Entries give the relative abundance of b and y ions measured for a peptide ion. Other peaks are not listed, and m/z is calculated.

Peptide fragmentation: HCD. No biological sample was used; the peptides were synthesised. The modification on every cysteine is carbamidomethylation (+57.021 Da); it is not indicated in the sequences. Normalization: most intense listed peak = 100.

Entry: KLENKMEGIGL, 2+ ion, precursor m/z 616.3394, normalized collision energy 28
pk 132.1019 22 (y1)
pk 189.1234 100 (y2)
pk 242.1863 33 (b2)
pk 302.2074 11 (y3)
pk 371.2289 33 (b3)
pk 437.2286 11 (b7^2)
pk 465.7393 22 (b8^2)
pk 485.2718 22 (b4)
pk 522.2813 100 (b9^2)
pk 550.7921 33 (b10^2)
pk 613.3668 22 (b5)
pk 744.4073 22 (b6)
pk 861.4499 33 (y8)
pk 873.4499 44 (b7)
pk 930.4713 44 (b8)
pk 990.4924 78 (y9)
pk 1043.5554 56 (b9)
pk 1103.5765 56 (y10)

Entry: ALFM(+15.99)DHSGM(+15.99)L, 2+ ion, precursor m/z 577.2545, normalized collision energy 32
pk 132.1019 18 (y1)
pk 185.1284 71 (b2)
pk 279.1373 10 (y2)
pk 332.1969 14 (b3)
pk 336.1588 4 (y3)
pk 485.1939 27 (y8^2)
pk 511.7072 5 (b9^2)
pk 541.7359 6 (y9^2)
pk 560.2497 16 (y5)
pk 675.2767 29 (y6)
pk 822.3121 54 (y7)
pk 875.3716 12 (b8)
pk 969.3805 100 (y8)

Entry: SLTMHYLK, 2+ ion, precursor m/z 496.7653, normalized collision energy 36
pk 147.1128 81 (y1)
pk 201.1234 80 (b2)
pk 260.1969 29 (y2)
pk 280.6632 10 (y4^2)
pk 302.1711 22 (b3)
pk 346.1834 9 (y5^2)
pk 396.7073 15 (y6^2)
pk 423.2602 75 (y3)
pk 453.2493 4 (y7^2)
pk 560.3191 83 (y4)
pk 570.2704 14 (b5)
pk 691.3596 41 (y5)
pk 733.3338 12 (b6)
pk 792.4073 100 (y6)
pk 905.4913 3 (y7)

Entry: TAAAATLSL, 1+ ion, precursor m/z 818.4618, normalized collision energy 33
pk 173.0921 38 (b2)
pk 219.1339 27 (y2)
pk 244.1292 100 (b3)
pk 315.1663 88 (b4)
pk 332.2180 6 (y3)
pk 386.2034 32 (b5)
pk 433.2657 2 (y4)
pk 487.2511 23 (b6)
pk 600.3351 7 (b7)
pk 687.3672 3 (b8)

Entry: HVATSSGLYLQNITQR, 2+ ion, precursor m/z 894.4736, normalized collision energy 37
pk 175.1190 26 (y1)
pk 237.1346 100 (b2)
pk 303.1775 5 (y2)
pk 308.1717 7 (b3)
pk 404.2252 10 (y3)
pk 409.2194 5 (b4)
pk 631.3522 10 (y5)
pk 759.4108 11 (y6)
pk 872.4948 10 (y7)
pk 916.4523 6 (b9)
pk 1035.5582 19 (y8)
pk 1205.6637 11 (y10)
pk 1292.6957 15 (y11)
pk 1379.7278 15 (y12)
pk 1480.7754 21 (y13)
pk 1551.8125 72 (y14)
pk 1650.8810 9 (y15)